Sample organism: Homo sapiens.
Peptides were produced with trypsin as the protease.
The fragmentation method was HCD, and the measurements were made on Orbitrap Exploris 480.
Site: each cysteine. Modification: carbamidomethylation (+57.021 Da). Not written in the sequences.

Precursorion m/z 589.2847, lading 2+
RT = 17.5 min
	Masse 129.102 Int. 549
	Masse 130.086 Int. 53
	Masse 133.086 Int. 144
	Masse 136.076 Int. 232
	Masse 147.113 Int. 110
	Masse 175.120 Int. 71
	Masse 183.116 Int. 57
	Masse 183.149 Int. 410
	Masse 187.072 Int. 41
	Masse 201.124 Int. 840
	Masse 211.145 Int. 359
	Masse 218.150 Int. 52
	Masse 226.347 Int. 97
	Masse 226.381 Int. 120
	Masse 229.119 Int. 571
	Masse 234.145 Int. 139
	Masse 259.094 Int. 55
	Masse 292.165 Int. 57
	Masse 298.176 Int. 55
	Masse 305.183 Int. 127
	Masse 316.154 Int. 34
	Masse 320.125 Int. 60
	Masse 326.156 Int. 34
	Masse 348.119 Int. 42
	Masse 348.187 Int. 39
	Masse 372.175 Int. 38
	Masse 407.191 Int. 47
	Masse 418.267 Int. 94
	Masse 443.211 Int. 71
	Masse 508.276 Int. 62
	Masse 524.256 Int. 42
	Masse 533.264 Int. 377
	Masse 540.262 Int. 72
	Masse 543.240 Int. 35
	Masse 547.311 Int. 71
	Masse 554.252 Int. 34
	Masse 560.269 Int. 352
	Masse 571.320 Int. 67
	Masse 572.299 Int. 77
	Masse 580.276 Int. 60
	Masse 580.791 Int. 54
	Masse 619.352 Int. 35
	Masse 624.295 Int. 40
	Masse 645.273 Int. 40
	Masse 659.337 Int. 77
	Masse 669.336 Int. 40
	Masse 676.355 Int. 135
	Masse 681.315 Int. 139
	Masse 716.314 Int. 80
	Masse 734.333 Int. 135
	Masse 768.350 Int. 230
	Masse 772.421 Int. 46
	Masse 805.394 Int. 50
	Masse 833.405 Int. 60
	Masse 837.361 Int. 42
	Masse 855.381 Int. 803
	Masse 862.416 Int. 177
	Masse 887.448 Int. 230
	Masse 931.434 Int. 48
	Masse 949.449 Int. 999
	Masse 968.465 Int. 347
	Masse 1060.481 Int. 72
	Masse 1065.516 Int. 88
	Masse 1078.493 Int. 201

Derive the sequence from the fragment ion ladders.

Precursor m/z 589.2847 at 2+ works out to 1176.555 Da neutral mass.

Starting from water plus a proton (19.018), the y series reads from the C-terminus:
y1 147.113: +128.095 = K
y2 234.145: +87.032 = S
y3 305.183: +71.038 = A
y4 418.267: +113.084 = L/I
y5 547.311: +129.044 = E
y6 676.355: +129.044 = E
y7 805.394: +129.039 = E
y8 862.416: +57.022 = G
y9 949.449: +87.033 = S
y10 1078.493: +129.044 = E
From the final y ion to the whole peptide (MH+): 99.07 = V

Stepping through the b ions from the N-terminus, beginning from a proton (1.007):
b2 229.119: +228.112 = possibly D + L/I, or E + V, or M + P
b3 316.154: +87.035 = S

matched_peptide = VESGEEELASK; calculated_mass = 1176.551 Da. The ladders do not distinguish L from I.

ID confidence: near certain
Labelled peaks: 129.102: y1-18, 130.086: y1-17, 147.113: y1, 187.072: int(GE), 201.124: a2, 229.119: b2, 234.145: y2, 259.094: int(EE), 305.183: y3, 316.154: b3, 372.175: int(EEL), 418.267: y4, 443.211: int(EELA), 547.311: y5, 580.276: prec-18^2+, 676.355: y6, 805.394: y7, 855.381: b8-18, 862.416: y8, 931.434: y9-18, 949.449: y9, 1060.481: y10-18, 1078.493: y10